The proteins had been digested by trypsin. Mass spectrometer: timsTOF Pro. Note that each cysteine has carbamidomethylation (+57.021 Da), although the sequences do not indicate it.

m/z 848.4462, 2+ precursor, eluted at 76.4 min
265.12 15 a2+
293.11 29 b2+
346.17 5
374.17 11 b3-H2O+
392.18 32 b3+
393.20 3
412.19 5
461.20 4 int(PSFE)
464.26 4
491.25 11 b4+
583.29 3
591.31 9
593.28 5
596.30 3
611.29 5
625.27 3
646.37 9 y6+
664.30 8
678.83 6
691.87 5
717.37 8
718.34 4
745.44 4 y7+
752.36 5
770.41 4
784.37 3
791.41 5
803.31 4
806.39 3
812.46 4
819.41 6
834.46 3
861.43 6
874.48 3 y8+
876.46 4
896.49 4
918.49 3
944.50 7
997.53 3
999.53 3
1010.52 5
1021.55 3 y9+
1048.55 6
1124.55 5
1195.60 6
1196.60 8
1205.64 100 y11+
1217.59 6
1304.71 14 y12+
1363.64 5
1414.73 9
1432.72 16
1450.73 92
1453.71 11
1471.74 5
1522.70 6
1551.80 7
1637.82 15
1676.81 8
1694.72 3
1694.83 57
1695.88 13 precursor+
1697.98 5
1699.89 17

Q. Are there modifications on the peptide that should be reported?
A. Nope.

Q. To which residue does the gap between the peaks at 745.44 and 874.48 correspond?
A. Gap 129.04: glutamate (E), residue mass 129.04.

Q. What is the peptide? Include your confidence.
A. EYVVPSFEVSLTPTK (confidence 0.99)

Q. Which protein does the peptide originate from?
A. Complement C3 (LOC106605128, A0ABM3ETF7, Salmo salar), residues 241 to 255 (shared; other genes: 1).